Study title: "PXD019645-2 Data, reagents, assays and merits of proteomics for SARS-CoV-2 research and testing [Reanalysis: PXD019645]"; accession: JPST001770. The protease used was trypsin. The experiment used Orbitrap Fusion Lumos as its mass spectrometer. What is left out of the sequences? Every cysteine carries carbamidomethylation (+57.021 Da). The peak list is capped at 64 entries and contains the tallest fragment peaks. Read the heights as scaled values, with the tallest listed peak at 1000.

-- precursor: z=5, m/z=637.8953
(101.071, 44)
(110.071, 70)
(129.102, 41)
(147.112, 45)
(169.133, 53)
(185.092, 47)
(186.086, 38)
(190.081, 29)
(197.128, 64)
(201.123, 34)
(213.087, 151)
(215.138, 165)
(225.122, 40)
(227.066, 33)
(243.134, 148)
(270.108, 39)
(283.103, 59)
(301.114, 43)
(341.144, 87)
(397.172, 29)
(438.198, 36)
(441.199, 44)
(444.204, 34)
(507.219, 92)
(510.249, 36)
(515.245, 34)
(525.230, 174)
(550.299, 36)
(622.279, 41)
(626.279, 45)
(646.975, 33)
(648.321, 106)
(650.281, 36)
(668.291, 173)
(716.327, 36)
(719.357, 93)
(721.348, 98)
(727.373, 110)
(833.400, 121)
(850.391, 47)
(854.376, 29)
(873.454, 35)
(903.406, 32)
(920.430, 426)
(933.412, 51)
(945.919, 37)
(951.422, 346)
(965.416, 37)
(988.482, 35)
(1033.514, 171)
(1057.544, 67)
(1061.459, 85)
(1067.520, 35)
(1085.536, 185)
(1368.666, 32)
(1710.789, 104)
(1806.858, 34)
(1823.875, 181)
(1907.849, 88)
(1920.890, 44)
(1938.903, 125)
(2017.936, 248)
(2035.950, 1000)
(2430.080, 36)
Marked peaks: 147.112 [y1 +K] | 444.204 [y3 +CH] | 668.291 [y5 +HS] | 854.376 [y6 +W] | 951.422 [y7 +P] | 1710.789 [y14] | 1823.875 [y15 +I] | 1938.903 [y16 +D] | 646.975 [y16 3+] | 2035.950 [y17 +P] | 341.144 [b4] | 438.198 [b5 +P] | 525.230 [b6 +S] | 622.279 [b7 +P] | 721.348 [b8 +V] | 850.391 [b9 +E] | 965.416 [b10 +D] | 129.102 [y1-H2O] | 650.281 [y5-H2O] | 933.412 [y7-H2O] | 1061.459 [y8-H2O] | 1806.858 [y15-NH3] | 1920.890 [y16-H2O] | 2017.936 [y17-H2O] | 507.219 [b6-H2O] | 101.071 [a2] | 169.133 [internal-PV-CO] | 185.092 [internal-PS] | 186.086 [internal-GQ] | 197.128 [internal-PV] | 201.123 [internal-IS] | 213.087 [internal-PD] | 270.108 [internal-GPD] | 301.114 [internal-DGQ] | 397.172 [internal-PDPS] | 441.199 [internal-PVED] | 626.279 [internal-PVEDGQ] | 110.071 [imm. H]
Best hit: AGPDPSPVEDGQPDISRPFGSQPWHSCHK, near certain
Modifications: only the fixed ones | Calculated monoisotopic mass: 3184.4421 Da | Mass error: -0.6 ppm | Share of listed intensity explained: 64% | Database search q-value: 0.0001 | Precursor neutral mass: 3184.440 Da | Stretches of unproven order: A1-D4, G11-Q12, S16-Q22, H25-S26, C27-H28